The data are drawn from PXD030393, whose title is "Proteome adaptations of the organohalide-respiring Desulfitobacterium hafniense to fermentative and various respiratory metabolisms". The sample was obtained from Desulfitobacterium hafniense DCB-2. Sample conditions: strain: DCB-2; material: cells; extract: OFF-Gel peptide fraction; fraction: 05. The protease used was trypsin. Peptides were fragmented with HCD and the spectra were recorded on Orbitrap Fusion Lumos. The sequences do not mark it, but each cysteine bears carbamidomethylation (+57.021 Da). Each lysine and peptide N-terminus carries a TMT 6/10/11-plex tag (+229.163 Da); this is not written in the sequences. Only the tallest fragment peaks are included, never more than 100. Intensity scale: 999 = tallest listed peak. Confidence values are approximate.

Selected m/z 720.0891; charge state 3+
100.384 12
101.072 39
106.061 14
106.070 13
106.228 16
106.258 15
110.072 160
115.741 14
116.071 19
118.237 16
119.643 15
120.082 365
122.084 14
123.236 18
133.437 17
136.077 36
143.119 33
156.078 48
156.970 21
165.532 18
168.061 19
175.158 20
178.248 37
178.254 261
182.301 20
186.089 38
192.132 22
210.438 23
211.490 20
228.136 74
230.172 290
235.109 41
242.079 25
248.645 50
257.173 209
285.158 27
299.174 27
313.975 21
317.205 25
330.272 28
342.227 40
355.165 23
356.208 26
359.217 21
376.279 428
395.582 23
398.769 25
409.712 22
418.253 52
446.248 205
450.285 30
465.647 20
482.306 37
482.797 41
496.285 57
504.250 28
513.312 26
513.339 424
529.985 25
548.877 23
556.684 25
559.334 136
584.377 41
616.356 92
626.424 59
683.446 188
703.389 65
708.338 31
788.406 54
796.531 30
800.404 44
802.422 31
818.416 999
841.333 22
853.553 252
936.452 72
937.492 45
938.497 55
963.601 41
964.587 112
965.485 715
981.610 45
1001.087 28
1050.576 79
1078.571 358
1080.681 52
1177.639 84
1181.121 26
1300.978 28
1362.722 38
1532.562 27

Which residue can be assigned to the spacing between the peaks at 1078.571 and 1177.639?
That is a gap of 99.068, so it matches valine (V) (residue mass 99.068).

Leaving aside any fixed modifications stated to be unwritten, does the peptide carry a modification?
No reportable modification.

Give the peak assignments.
ion	m/z
y1	376.279
y2	513.339
y2++	257.173
y3	626.424
y4	683.446
y4++	342.227
y5	796.531
y5++	398.769
y6	853.553
y7	981.610
y8	1080.681
b1	317.205
b2	446.248
b3	559.334
b4	616.356
b5	703.389
b6	818.416
b7	965.485
b8	1078.571
b9	1177.639
b11	1362.722
y7-NH3	964.587
y7-NH3++	482.797
b6-H2O	800.404
a2	418.253
a7	937.492
a8	1050.576
int(QG)	186.089
int(VQ)	228.136
int(VQG)	285.158
int(QGL)	299.174
immonium Q	101.072
immonium H	110.072
immonium F	120.082
cleaved tag	230.172

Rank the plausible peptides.
1. SELGSDFLVQGLGLHK, very strong

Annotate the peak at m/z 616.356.
m/z 616.356 is due to b4, that is, the first 4 residues (SELG), charge 1+.

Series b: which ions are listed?
b1, b2, b3, b4, b5, b6, b7, b8, b9 and b11.

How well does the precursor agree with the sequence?
Calculated m/z: 720.0806; error: +11.8 ppm.